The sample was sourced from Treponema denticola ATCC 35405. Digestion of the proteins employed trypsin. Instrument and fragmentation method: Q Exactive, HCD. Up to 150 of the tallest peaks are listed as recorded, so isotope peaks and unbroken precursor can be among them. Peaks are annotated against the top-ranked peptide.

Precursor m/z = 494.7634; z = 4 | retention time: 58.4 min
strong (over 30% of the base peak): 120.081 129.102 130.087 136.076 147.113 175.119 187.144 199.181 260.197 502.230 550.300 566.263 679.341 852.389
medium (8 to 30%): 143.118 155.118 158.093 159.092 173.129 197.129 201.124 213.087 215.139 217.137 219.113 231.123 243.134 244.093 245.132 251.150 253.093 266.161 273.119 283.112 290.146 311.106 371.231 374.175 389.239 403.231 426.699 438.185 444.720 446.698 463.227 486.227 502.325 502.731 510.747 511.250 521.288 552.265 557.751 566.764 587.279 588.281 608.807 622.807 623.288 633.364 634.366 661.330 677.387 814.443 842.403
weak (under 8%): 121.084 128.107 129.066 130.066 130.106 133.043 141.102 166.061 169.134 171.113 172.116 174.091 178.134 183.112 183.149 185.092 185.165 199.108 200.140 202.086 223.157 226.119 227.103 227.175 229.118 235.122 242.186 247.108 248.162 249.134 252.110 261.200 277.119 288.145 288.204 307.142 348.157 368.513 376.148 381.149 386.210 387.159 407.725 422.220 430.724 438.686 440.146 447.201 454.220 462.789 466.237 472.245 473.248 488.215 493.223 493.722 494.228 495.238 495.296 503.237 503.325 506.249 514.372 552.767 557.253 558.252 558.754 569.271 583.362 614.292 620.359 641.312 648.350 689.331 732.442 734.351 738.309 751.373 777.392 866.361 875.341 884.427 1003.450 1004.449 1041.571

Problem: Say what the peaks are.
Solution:
y1 +K: 147.113
y2 +L: 260.197
y3 +E: 389.239
y4 +L: 502.325
y5 +M: 633.364
b2 +KH: 266.161
b6: 751.373
b7^2+ +H: 444.720
b8 +D: 1003.450
b8^2+: 502.230
b9^2+ +Q: 566.263
b10^2+ +L: 622.807
y1-H2O: 129.102
y1-NH3: 130.087
y2-H2O: 242.186
y3-H2O: 371.231
b2-NH3: 249.134
b6-NH3: 734.351
b9-H2O^2+: 557.253
b9-NH3^2+: 557.751
b10-NH3^2+: 614.292
int. MLE: 374.175
int. HNE: 381.149
y1-H2O isotope: 130.106
y2 isotope: 261.200
b8^2+ isotope: 502.731
y4 isotope: 503.325
b9-NH3^2+ isotope: 558.252
b9-NH3^2+ 2nd isotope: 558.754
b9^2+ isotope: 566.764
y5 isotope: 634.366
b8 isotope: 1004.449

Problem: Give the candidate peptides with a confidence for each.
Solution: KHNEELHDQLVMLELK [99%]
Likely also present: IITIGGIHGVVSSTK/3 at m/z 494.63, with b2 227.175, y2 248.162, y6 620.359, y7 677.387, y8 814.443, y11 1041.571